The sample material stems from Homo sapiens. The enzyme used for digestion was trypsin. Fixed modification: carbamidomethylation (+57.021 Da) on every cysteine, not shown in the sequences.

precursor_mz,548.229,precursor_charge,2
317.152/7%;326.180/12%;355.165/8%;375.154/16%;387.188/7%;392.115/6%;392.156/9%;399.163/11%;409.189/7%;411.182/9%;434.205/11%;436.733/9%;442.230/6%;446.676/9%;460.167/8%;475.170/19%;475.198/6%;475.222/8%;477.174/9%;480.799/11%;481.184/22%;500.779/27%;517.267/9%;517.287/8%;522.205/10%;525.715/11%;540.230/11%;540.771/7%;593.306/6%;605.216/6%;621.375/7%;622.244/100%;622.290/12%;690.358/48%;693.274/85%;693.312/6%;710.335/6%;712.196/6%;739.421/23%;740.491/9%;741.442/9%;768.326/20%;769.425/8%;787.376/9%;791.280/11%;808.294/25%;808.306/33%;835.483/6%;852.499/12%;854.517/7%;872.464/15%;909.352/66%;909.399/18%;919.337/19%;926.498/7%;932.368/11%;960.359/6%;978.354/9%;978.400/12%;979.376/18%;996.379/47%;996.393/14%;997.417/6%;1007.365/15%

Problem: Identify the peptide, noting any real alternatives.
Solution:
1) VSTDAFY[+79.9663]GR | confident, 99%

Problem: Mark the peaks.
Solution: 375.154: STDA internal, 475.170: y3, 605.216: y4-NH3, 622.244: y4, 693.274: y5, 791.280: y6-NH3, 808.306: y6, 909.352: y7, 996.379: y8